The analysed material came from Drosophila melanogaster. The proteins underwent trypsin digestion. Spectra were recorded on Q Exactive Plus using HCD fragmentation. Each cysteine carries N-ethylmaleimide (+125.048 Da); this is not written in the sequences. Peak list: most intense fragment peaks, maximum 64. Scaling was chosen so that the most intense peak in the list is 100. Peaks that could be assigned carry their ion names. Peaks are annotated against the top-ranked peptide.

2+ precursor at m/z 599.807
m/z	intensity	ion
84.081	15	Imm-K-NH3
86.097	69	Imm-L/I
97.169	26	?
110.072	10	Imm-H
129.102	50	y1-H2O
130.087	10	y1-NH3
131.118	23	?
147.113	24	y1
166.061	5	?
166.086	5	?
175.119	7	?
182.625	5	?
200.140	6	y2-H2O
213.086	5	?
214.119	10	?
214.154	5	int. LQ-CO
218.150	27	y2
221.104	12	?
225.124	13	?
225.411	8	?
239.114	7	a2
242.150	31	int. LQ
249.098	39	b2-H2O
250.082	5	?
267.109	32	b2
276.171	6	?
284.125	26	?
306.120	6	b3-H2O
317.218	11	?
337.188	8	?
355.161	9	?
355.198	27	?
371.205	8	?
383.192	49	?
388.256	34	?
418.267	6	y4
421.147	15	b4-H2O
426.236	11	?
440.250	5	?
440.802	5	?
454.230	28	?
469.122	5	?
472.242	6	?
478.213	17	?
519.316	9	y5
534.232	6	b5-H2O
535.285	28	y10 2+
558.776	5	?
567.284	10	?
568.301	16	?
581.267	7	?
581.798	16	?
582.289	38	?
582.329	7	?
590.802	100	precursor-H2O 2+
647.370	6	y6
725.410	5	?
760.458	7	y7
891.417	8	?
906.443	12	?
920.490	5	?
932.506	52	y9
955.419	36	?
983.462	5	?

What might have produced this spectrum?
#1 EHGDLQTSLAK	99%

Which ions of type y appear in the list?
y1, y2, y4, y5, y6, y7, y9 and y10.